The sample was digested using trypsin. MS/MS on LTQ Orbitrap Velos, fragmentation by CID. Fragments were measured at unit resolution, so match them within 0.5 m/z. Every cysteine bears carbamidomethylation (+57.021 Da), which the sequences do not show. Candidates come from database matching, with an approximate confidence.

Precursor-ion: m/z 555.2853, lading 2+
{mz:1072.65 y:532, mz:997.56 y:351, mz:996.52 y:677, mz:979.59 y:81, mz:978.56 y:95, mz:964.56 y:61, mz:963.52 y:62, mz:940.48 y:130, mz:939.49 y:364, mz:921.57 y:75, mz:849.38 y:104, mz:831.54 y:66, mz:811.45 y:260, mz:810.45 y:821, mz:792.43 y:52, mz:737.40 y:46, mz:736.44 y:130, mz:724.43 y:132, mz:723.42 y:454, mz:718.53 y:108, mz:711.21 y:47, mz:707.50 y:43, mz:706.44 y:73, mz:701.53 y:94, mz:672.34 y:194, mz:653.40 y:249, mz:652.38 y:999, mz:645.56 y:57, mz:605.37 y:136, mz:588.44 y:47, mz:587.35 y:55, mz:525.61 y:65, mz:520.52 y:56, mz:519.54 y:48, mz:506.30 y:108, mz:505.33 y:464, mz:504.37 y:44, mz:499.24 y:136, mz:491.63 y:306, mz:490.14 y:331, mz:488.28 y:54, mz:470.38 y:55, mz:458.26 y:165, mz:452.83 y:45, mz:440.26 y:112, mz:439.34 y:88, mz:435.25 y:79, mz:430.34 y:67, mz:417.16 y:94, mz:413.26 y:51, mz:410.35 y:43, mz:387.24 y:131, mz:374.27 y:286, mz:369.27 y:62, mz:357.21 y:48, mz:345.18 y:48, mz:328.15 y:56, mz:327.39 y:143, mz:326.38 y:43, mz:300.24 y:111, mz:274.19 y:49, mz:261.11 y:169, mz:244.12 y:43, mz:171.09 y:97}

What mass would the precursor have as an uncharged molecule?
The value is 1108.556 Da, the product of (m/z − 1.00728) and 2.

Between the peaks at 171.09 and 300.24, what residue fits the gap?
Taking the difference yields 129.15, in agreement with glutamate (E), residue mass 129.04.

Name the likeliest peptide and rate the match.
IGESAFMLNK - 0.99

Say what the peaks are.
  171.09 b2
  244.12 y2-NH3
  261.11 y2
  300.24 b3
  357.21 y3-NH3
  369.27 b4-H2O
  374.27 y3
  387.24 b4
  430.34 a5
  440.26 b5-H2O
  458.26 b5
  470.38 y8++
  488.28 y4-NH3
  499.24 y9++
  505.33 y4
  506.30 y4 M+1
  587.35 b6-H2O
  605.37 b6
  652.38 y5
  653.40 y5 M+1
  706.44 y6-NH3
  707.50 y6-NH3 M+1
  723.42 y6
  724.43 y6 M+1
  736.44 b7
  737.40 b7 M+1
  792.43 y7-H2O
  810.45 y7
  811.45 y7 M+1
  831.54 b8-H2O
  849.38 b8
  921.57 y8-H2O
  939.49 y8
  940.48 y8 M+1
  963.52 b9
  978.56 y9-H2O
  996.52 y9
  997.56 y9 M+1

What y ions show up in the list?
y2, y3, y4, y5, y6, y7, y8 and y9.

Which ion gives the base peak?
The ion y5 gives the peak at m/z 652.38; it corresponds to the last 5 residues (FMLNK), charge 1+.

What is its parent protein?
Leucine-rich repeat domain-containing protein (mhp254, Q601E8, Mesomycoplasma hyopneumoniae), residues 60 to 69.

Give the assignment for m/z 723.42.
The annotation at m/z 723.42 is y6, which stands for the last 6 residues (AFMLNK), charge 1+.